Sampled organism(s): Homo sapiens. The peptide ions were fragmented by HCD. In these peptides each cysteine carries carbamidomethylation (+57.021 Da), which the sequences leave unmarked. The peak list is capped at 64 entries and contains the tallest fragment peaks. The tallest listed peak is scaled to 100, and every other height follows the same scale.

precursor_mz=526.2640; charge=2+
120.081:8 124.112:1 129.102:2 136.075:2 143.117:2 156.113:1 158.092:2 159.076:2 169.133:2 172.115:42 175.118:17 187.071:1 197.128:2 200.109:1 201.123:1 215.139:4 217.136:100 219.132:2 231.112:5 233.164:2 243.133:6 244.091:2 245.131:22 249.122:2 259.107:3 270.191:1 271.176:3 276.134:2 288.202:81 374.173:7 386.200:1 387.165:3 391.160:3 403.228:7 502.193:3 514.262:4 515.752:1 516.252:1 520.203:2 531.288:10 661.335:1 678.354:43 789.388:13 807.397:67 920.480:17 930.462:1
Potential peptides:
* MLEFQDIR [almost certain]
Mods: none; Molecular formula: C46H74N12O14S; Precursor mass error: -3.2 ppm; Matched intensity: 83%; Species: Homo sapiens; Neutral mass: 1050.513 Da; Residues the ladder does not order: none
Explained peaks: {"175.118": "y(1)", "288.202": "y(2)", "403.228": "y(3)", "531.288": "y(4)", "678.354": "y(5)", "807.397": "y(6)", "920.480": "y(7)", "245.131": "b(2)", "374.173": "b(3)", "158.092": "y(1)-17", "270.191": "y(2)-18", "271.176": "y(2)-17", "386.200": "y(3)-17", "514.262": "y(4)-17", "789.388": "y(6)-18", "217.136": "a(2)", "215.139": "internal LE-28", "243.133": "internal LE", "244.091": "internal QD", "276.134": "internal FQ", "391.160": "internal FQD", "520.203": "internal EFQD", "120.081": "immonium F"}